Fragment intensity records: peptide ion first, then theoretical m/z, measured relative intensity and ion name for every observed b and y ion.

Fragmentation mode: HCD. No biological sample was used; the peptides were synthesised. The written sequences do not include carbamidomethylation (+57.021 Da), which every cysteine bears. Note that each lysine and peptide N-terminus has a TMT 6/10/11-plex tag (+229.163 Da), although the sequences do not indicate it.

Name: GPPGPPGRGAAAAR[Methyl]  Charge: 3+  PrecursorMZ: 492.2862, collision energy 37
ion at 189.135, 260 "y1"
ion at 260.172, 10 "y2"
ion at 287.192, 280 "b1"
ion at 343.706, 10 "y7++"
ion at 384.244, 110 "b2"
ion at 402.246, 20 "y4"
ion at 420.744, 30 "y9++"
ion at 469.270, 70 "y10++"
ion at 473.277, 20 "b8++"
ion at 473.283, 50 "y5"
ion at 497.781, 30 "y11++"
ion at 501.788, 20 "b9++"
ion at 530.305, 180 "y6"
ion at 537.306, 30 "b10++"
ion at 538.319, 999 "b4"
ion at 546.307, 140 "y12++"
ion at 572.825, 120 "b11++"
ion at 594.833, 280 "y13++"
ion at 608.343, 220 "b12++"
ion at 643.862, 210 "b13++"
ion at 789.446, 40 "b7"

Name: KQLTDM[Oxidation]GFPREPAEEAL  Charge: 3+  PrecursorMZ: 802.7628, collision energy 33
ion at 132.102, 233 "y1"
ion at 203.139, 200 "y2"
ion at 294.218, 67 "b1++"
ion at 358.247, 166 "b2++"
ion at 414.789, 200 "b3++"
ion at 465.313, 166 "b4++"
ion at 522.826, 999 "b5++"
ion at 587.428, 67 "b1"
ion at 596.344, 67 "b6++"
ion at 624.855, 67 "b7++"
ion at 629.314, 33 "y6"
ion at 698.389, 166 "b8++"
ion at 1011.511, 133 "y9"
ion at 1038.053, 67 "b14++"
ion at 1044.645, 67 "b5"
ion at 1102.575, 133 "b15++"
ion at 1215.600, 67 "y11"
ion at 1362.636, 33 "y12"

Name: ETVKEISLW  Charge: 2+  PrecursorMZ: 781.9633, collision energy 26
ion at 205.097, 30 "y1"
ion at 318.181, 20 "y2"
ion at 359.213, 70 "b1"
ion at 458.797, 40 "b4++"
ion at 460.260, 30 "b2"
ion at 523.318, 190 "b5++"
ion at 559.329, 40 "b3"
ion at 579.860, 410 "b6++"
ion at 623.376, 549 "b7++"
ion at 679.918, 999 "b8++"
ion at 916.587, 20 "b4"
ion at 1004.598, 50 "y6"
ion at 1045.629, 20 "b5"
ion at 1103.666, 20 "y7"
ion at 1158.714, 30 "b6"
ion at 1204.714, 70 "y8"
ion at 1245.745, 20 "b7"

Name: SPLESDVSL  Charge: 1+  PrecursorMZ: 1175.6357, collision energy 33
ion at 219.134, 10 "y2"
ion at 317.202, 490 "b1"
ion at 414.255, 20 "b2"
ion at 527.339, 210 "b3"
ion at 656.382, 420 "b4"
ion at 743.414, 130 "b5"
ion at 858.441, 999 "b6"
ion at 859.441, 120 "y8"
ion at 957.509, 290 "b7"
ion at 1044.541, 150 "b8"

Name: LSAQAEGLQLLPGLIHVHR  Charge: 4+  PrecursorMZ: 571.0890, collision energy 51
ion at 175.119, 509 "y1"
ion at 274.656, 90 "y4++"
ion at 312.178, 250 "y2"
ion at 343.254, 719 "b1"
ion at 411.246, 240 "y3"
ion at 430.286, 999 "b2"
ion at 464.777, 20 "y8++"
ion at 501.323, 759 "b3"
ion at 521.319, 20 "y9++"
ion at 548.305, 310 "y4"
ion at 594.344, 20 "y16+++"
ion at 629.382, 749 "b4"
ion at 661.389, 140 "y5"
ion at 700.419, 210 "b5"
ion at 774.473, 50 "y6"
ion at 829.462, 120 "b6"
ion at 831.495, 140 "y7"
ion at 886.483, 120 "b7"
ion at 928.548, 230 "y8"
ion at 1041.632, 20 "y9"

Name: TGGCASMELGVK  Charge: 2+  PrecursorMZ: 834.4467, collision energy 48
ion at 331.218, 679 "b1"
ion at 376.276, 999 "y1"
ion at 388.239, 509 "b2"
ion at 445.261, 480 "b3"
ion at 475.344, 190 "y2"
ion at 532.366, 370 "y3"
ion at 605.291, 839 "b4"
ion at 645.450, 160 "y4"
ion at 676.329, 579 "b5"
ion at 763.361, 729 "b6"
ion at 894.401, 180 "b7"
ion at 1023.444, 170 "b8"

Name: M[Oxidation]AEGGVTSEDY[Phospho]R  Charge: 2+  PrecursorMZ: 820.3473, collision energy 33
ion at 175.119, 80 "y1"
ion at 377.206, 110 "b1"
ion at 418.149, 999 "y2"
ion at 448.243, 40 "b2"
ion at 533.176, 80 "y3"
ion at 577.285, 70 "b3"
ion at 634.307, 20 "b4"
ion at 662.218, 10 "y4"
ion at 691.328, 20 "b5"
ion at 749.250, 40 "y5"
ion at 790.397, 60 "b6"
ion at 850.298, 60 "y6"
ion at 891.444, 30 "b7"
ion at 949.366, 10 "y7"
ion at 978.476, 10 "b8"
ion at 1006.388, 20 "y8"
ion at 1063.409, 110 "y9"
ion at 1107.519, 20 "b9"
ion at 1192.452, 20 "y10"
ion at 1222.546, 120 "b10"
ion at 1263.489, 70 "y11"
ion at 1465.576, 10 "b11"

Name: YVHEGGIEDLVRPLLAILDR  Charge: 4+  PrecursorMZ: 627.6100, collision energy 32
ion at 175.119, 280 "y1"
ion at 315.184, 739 "b3++"
ion at 379.705, 619 "b4++"
ion at 393.234, 50 "b1"
ion at 403.230, 40 "y3"
ion at 408.216, 190 "b5++"
ion at 436.727, 380 "b6++"
ion at 492.302, 649 "b2"
ion at 533.289, 180 "b12+++"
ion at 557.790, 140 "b8++"
ion at 583.374, 120 "y10++"
ion at 587.351, 60 "y5"
ion at 615.304, 290 "b9++"
ion at 629.361, 260 "b3"
ion at 639.916, 410 "y11++"
ion at 641.030, 80 "b15+++"
ion at 664.709, 90 "b16+++"
ion at 671.846, 100 "b10++"
ion at 672.713, 110 "y18+++"
ion at 697.430, 320 "y12++"
ion at 758.403, 50 "b4"
ion at 761.951, 649 "y13++"
ion at 778.440, 50 "b19+++"
ion at 818.493, 120 "y14++"
ion at 847.004, 280 "y15++"
ion at 872.446, 60 "b6"
ion at 875.515, 999 "y16++"
ion at 910.572, 100 "y8"
ion at 940.036, 490 "y17++"
ion at 996.559, 60 "b16++"